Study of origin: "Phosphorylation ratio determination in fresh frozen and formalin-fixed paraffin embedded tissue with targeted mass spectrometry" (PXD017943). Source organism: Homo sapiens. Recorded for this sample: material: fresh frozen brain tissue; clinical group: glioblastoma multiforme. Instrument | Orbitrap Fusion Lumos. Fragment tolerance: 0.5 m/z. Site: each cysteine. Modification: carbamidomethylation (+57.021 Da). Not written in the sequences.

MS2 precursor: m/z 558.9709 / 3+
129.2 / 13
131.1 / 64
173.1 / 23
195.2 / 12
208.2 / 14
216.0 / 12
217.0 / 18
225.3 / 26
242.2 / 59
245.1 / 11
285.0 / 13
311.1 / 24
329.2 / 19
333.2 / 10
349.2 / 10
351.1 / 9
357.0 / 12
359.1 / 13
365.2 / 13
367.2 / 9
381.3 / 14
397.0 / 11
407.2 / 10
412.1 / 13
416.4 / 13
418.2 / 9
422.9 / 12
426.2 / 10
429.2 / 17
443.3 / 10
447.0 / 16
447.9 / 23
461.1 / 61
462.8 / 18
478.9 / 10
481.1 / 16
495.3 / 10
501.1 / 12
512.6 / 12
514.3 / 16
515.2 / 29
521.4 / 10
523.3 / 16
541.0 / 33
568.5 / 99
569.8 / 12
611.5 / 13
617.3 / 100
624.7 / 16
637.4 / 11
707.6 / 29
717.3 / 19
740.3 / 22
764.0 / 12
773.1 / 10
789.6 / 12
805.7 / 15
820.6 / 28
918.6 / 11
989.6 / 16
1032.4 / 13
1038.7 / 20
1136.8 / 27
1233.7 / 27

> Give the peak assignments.
131.1 -> y2(2+) +LK | 918.6 -> y7 | 989.6 -> y8 +A | 495.3 -> y8(2+) | 1136.8 -> y9 +F | 1233.7 -> y10 +P | 617.3 -> y10(2+) | 478.9 -> y12(3+) +SL | 242.2 -> b2 +LQ | 329.2 -> b3 +S | 129.2 -> y1-H2O | 707.6 -> y6-H3PO4 | 820.6 -> y7-H3PO4 | 1038.7 -> y9-H3PO4 | 225.3 -> b2-NH3 | 521.4 -> b5-H2O or y13(3+) | 568.5 -> y10-H3PO4(2+) or y9(2+)

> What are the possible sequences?
LQSLPFALT(ph)HLNLK, probability 0.99

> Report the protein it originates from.
Protein scribble homolog (SCRIB, Q14160), residues 370 to 383.